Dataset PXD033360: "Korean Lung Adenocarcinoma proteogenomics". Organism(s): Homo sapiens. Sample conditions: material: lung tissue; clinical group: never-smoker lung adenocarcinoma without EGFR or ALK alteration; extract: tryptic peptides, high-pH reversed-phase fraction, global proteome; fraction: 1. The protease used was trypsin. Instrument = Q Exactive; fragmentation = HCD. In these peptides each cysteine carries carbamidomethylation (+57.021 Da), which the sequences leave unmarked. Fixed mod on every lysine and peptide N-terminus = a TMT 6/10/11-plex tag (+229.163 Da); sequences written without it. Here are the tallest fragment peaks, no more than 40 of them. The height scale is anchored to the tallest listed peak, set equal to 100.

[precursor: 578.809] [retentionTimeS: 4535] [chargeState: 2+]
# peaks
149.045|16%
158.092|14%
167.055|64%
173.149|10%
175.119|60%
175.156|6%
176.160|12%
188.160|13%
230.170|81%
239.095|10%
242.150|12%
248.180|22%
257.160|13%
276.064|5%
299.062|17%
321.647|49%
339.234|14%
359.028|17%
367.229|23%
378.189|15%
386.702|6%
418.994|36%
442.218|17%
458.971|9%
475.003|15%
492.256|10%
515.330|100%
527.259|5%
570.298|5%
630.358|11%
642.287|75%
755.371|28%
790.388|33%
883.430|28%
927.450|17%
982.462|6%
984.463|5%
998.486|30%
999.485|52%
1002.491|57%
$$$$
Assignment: HCDLQVR, probability 99%
Formula: C45[13C]4H82N15[15N]O14S | Share of listed intensity explained: 53% | Bond coverage: 6 of 6 | Stretches of unproven order: none
Annotation: 158.092 = y1-NH3; 175.119 = y1; 230.170 = cleaved tag; 242.150 = int. LQ; 257.160 = y2-NH3; 276.064 = int. CD; 339.234 = a1; 367.229 = b1; 378.189 = b4^2; 442.218 = b5^2; 515.330 = y4; 527.259 = b2; 570.298 = p-NH3^2; 630.358 = y5; 642.287 = b3; 755.371 = b4; 790.388 = y6; 883.430 = b5